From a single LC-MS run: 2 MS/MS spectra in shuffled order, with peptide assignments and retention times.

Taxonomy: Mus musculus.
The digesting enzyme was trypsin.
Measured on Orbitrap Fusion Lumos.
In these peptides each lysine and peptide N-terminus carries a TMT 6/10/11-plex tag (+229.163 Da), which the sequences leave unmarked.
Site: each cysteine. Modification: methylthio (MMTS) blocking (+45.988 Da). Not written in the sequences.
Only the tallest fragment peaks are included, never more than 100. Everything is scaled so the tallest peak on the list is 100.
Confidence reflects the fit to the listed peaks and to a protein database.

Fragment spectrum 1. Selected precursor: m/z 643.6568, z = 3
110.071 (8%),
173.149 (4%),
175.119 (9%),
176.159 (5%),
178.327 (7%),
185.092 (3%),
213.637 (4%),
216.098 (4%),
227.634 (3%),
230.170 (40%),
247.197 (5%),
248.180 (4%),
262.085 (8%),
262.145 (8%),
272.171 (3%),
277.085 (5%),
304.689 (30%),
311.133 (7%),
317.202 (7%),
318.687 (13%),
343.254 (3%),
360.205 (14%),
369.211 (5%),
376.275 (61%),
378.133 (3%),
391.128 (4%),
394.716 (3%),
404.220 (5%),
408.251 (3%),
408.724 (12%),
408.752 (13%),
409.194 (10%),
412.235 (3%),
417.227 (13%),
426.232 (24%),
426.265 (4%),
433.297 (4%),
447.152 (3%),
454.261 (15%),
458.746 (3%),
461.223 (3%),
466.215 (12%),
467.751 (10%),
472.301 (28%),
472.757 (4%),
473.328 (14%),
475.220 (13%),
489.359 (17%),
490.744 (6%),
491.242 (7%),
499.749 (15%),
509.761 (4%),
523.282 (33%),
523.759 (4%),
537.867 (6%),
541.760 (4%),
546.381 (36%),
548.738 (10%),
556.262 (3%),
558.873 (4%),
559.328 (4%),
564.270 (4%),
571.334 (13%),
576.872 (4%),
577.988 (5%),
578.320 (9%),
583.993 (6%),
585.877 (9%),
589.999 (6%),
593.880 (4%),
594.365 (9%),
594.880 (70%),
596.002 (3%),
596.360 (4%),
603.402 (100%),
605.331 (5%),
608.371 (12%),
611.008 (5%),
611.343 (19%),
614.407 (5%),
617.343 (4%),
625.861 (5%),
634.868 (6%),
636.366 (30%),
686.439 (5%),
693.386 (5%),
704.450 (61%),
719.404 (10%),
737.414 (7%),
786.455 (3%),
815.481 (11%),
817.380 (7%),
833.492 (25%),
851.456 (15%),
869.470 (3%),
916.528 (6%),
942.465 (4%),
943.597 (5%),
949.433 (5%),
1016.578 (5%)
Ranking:
1. SHS[+79.9663]ITNM[+15.9949]ETGGLK - high, 99%
Peak labels: 110.071: imm. H, 216.098: int. TN, 227.634: b2^2, 230.170: tag ion, 262.085: int. NM[+15.9949], 262.145: b3-H3PO4^2, 277.085: int. M[+15.9949]E, 311.133: b3^2, 317.202: b1, 318.687: b4-H3PO4^2, 369.211: b5-H3PO4^2, 376.275: y1, 378.133: int. M[+15.9949]ET, 391.128: int. NM[+15.9949]E, 409.194: b5-H2O^2, 426.232: b6-H3PO4^2, 426.265: a2, 454.261: b2, 466.215: b6-H2O^2, 475.220: b6^2, 489.359: y2, 499.749: b7-H3PO4^2, 523.282: b3-H3PO4, 546.381: y3, 548.738: b7^2, 564.270: b8-H3PO4^2, 603.402: y4, 636.366: b4-H3PO4, 686.439: y5-H2O, 704.450: y5, 737.414: b5-H3PO4, 815.481: y6-H2O, 817.380: b5-H2O, 833.492: y6, 851.456: b6-H3PO4, 916.528: y7-CH4SO, 949.433: b6
tR = 32.8 min

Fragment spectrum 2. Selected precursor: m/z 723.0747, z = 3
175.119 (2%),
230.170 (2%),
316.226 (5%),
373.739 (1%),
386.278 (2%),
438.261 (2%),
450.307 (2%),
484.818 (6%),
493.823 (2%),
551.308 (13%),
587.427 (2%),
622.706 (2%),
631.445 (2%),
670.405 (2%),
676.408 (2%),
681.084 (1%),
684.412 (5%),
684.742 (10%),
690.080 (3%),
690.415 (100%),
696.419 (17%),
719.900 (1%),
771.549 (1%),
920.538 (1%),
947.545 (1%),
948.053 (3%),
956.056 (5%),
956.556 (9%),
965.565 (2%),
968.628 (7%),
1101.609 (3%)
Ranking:
1. KLAQS[+79.9663]PEEDKVR - high, 99%
Peak labels: 175.119: y1, 230.170: tag ion, 316.226: y3^2, 373.739: y4^2, 386.278: b3^2, 438.261: y5^2, 450.307: b4^2, 484.818: b5-H3PO4^2, 551.308: y7^2, 587.427: b1, 631.445: y3, 690.415: precursor-H3PO4^3, 719.900: b9-H3PO4^2, 771.549: b3, 968.628: b5-H3PO4, 1101.609: y7
tR = 32.3 min